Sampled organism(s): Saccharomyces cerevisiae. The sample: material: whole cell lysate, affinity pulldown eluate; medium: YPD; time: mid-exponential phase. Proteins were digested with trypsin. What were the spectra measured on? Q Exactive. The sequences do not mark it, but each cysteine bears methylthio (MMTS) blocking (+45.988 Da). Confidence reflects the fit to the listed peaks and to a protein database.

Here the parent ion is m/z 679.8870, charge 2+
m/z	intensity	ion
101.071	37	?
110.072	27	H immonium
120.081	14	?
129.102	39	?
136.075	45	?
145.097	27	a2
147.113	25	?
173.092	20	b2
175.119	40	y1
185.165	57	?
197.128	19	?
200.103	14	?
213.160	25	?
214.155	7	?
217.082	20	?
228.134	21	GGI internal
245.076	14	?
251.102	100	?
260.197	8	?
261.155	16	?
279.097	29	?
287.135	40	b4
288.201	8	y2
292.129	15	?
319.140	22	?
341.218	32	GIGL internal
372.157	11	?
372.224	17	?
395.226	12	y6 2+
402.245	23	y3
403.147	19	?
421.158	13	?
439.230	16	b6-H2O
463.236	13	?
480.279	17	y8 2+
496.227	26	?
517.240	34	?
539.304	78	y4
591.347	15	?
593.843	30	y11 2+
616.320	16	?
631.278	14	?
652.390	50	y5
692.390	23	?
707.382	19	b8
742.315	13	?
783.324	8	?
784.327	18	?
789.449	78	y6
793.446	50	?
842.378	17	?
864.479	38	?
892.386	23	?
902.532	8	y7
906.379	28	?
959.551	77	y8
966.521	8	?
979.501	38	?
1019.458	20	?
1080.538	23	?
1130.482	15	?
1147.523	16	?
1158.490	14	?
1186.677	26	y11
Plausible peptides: {"TAGGIGLHIHNIR": "99%"}
Matched intensity: 38%
Cleavages seen: 10 of 12
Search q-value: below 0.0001
Taxon: Saccharomyces cerevisiae
Residues the ladder does not order: T1-A2